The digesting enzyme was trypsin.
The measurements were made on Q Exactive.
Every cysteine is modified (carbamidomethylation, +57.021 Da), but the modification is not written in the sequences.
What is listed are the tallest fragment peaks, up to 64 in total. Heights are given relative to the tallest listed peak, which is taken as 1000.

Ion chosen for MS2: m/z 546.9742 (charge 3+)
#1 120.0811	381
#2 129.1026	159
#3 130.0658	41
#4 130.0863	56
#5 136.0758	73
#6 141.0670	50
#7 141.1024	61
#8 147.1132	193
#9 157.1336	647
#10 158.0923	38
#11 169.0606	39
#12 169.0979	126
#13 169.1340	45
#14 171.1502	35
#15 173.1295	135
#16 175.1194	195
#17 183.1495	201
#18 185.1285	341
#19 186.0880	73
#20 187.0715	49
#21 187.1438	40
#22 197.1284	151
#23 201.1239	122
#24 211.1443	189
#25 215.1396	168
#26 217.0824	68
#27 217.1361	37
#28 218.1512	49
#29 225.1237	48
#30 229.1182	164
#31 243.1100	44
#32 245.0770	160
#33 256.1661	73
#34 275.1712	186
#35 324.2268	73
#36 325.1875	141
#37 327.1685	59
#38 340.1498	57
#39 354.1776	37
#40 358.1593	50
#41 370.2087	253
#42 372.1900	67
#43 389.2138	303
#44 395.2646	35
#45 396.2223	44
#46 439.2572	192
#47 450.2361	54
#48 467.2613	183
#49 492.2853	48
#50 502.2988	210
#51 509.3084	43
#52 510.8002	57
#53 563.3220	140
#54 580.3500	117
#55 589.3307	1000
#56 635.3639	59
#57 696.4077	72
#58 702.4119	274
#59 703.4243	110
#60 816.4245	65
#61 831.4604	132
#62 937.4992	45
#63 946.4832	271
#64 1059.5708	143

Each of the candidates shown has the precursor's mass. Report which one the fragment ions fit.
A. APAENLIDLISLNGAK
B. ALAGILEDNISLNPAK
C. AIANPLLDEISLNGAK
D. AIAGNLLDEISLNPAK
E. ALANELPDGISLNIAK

It's C: AIANPLLDEISLNGAK.

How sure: almost certain, 99%
Explained peaks: 129.1026 [y1-H2O]; 130.0863 [y1-NH3]; 147.1132 [y1]; 157.1336 [a2]; 158.0923 [int AN-CO]; 183.1495 [int PL-CO]; 185.1285 [b2]; 186.0880 [int AN]; 201.1239 [y2-NH3]; 211.1443 [int PL]; 217.0824 [int DE-CO]; 218.1512 [y2]; 229.1182 [int LD]; 243.1100 [int NGA]; 245.0770 [int DE]; 256.1661 [b3]; 275.1712 [y3]; 324.2268 [int PLL]; 325.1875 [int NPL]; 340.1498 [int LDE-H2O]; 358.1593 [int LDE]; 370.2087 [b4]; 372.1900 [y4-NH3]; 389.2138 [y4]; 396.2223 [int IANP]; 439.2572 [int PLLD]; 450.2361 [b5-NH3]; 467.2613 [b5]; 502.2988 [y5]; 563.3220 [b6-NH3]; 580.3500 [b6]; 589.3307 [y6]; 635.3639 [y12²⁺]; 702.4119 [y7]; 831.4604 [y8]; 937.4992 [b9]; 946.4832 [y9]; 1059.5708 [y10]